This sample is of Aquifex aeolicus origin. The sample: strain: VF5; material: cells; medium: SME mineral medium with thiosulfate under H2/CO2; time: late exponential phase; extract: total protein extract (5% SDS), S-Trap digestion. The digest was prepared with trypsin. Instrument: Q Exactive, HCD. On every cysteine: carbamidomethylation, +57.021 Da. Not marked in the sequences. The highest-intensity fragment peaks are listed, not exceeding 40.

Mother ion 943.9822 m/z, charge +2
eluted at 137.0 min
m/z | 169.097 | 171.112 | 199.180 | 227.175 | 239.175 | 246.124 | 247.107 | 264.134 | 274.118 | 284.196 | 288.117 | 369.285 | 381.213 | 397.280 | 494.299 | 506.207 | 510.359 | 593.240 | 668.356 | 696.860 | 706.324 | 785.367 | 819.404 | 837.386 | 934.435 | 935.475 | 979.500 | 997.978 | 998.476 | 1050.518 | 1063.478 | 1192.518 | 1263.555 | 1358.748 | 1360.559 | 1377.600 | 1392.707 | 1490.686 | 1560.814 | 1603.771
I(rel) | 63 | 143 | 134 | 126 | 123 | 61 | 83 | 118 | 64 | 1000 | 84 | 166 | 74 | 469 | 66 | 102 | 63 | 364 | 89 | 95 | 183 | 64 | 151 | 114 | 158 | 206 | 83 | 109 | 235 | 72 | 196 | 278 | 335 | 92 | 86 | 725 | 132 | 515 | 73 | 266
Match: GLIIINAEEDLLSDEDK
Estimated probability: 99%
Mods: none; Formula: C81H135N19O32; Calculated monoisotopic mass: 1885.9521 Da; Precursor error: -1.2 ppm; Share of listed intensity explained: 74%; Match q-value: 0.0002; From protein: Ferredoxin oxidoreductase gamma subunit (forG1, O67256); Protein positions: 103-119
Ion assignments:
171.112: b2
199.180: internal LI-CO
227.175: internal LI
284.196: b3
369.285: a4
397.280: b4
506.207: y4
510.359: b5
593.240: y5
706.324: y6
819.404: y7
934.435: y8
935.475: parent-NH3^2
1063.478: y9
1192.518: y10
1263.555: y11
1377.600: y12
1490.686: y13
1603.771: y14